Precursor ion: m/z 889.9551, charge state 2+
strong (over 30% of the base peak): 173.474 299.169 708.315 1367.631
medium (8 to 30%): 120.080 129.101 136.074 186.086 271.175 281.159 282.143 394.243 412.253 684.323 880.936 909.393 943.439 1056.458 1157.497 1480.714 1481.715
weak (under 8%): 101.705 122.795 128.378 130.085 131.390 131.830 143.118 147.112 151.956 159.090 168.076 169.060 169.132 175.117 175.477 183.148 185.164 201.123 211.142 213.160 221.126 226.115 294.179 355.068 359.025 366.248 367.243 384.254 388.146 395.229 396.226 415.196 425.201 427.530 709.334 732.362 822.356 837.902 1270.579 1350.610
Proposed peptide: QGLLPLTFSNPADYDK - 99%
Formula: C81H123N19O26
Precursor mass error: +3.9 ppm
Matched intensity: 73%
Bonds covered: 11 of 15
Precursor neutral mass: 1777.896 Da
Order not fixed by the main ion series: Q1-G2, P11-D13, Y14-D15
Fragment assignments:
imm. F: 120.08
y1-H2O: 129.10
y1-NH3: 130.09
imm. Y: 136.07
y1: 147.11
b2-H2O: 168.08
b2-NH3: 169.06
internal-LP-CO: 183.15
b2: 186.09
internal-LP: 211.14
a3: 271.18
b3-H2O: 281.16
b3-NH3: 282.14
b3: 299.17
b4-H2O: 394.24
b4-NH3: 395.23
b4: 412.25
y3: 425.20
y12++: 684.32
y6: 708.32
y7: 822.36
parent-H2O++: 880.94
y8: 909.39
y9: 1056.46
y10: 1157.50
y11: 1270.58
y12-NH3: 1350.61
y12: 1367.63
y13: 1480.71
y13 M+1: 1481.72

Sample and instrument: The sample originates from Labeo rohita. The peptides come from proteins digested with trypsin. Spectra were recorded on Orbitrap Fusion using HCD fragmentation.